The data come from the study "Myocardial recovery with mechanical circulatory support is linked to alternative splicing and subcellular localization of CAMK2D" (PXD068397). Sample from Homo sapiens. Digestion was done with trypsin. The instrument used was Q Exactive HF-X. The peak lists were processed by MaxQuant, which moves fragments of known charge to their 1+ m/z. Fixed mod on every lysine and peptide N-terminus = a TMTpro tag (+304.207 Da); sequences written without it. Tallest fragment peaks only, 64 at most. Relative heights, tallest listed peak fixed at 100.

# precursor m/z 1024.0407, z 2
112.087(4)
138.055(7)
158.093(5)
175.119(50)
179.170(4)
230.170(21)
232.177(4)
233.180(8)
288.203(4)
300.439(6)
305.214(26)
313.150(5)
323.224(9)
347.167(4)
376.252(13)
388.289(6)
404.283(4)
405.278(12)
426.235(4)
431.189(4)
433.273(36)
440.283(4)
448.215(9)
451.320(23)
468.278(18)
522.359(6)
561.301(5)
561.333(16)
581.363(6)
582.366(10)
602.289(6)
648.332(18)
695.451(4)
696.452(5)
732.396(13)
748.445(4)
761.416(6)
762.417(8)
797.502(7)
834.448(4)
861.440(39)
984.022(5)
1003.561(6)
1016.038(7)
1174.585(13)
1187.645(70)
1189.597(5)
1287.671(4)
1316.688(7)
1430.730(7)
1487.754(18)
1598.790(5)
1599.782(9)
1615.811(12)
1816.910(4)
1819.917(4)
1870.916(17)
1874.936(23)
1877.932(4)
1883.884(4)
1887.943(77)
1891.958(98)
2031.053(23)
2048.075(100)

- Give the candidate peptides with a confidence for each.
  {"QQGNEPSQILSLTGDR": "near certain"}

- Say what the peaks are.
  175.119 y1, 861.440 b5, 433.273 b1, 305.214 tag ion, 648.332 y6, 561.333 b2, 732.396 b4, 405.278 a1, 448.215 y4, 761.416 y7, 313.150 internal-PSQ, 561.301 y5, 158.093 y1-NH3, 112.087 immonium R-NH3, 426.235 internal-PSQI, 347.167 y3, 431.189 y4-NH3